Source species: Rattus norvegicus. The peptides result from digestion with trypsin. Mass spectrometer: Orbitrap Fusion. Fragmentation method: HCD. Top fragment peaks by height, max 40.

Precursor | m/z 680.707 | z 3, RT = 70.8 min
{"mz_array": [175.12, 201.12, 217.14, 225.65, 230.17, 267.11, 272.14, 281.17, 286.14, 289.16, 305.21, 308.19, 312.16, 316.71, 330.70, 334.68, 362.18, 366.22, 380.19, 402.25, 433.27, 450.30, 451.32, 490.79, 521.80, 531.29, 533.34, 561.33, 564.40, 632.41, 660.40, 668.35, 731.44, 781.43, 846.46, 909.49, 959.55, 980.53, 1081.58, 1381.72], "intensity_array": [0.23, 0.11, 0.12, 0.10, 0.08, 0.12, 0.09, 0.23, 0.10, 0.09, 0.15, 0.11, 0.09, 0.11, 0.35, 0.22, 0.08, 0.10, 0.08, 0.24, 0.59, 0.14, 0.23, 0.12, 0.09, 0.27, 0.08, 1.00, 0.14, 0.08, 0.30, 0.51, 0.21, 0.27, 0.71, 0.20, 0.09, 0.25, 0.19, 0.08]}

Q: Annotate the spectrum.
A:
mz,ion
175.12,y1
267.11,internal-HE
272.14,y2-NH3
286.14,internal-VAD
289.16,y2
305.21,cleaved tag
334.68,y5++
362.18,internal-LHE-H2O
380.19,internal-LHE
402.25,y3
433.27,b1
531.29,y4
533.34,a2
561.33,b2
632.41,a3
660.40,b3
668.35,y5
731.44,b4
781.43,y6
846.46,b5
909.49,y7
959.55,b6
980.53,y8
1081.58,y9

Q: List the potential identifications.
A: (tmtpro)-QQVADLTAQLHELNR
ID confidence: 99%
Alternatives: none in contention

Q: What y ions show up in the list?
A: y1, y2, y3, y4, y5, y6, y7, y8 and y9.

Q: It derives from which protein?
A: Disheveled-associated activator of morphogenesis 1 (Daam1, A0A8I6GM04), residues 506 to 520.

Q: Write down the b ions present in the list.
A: b1, b2, b3, b4, b5 and b6.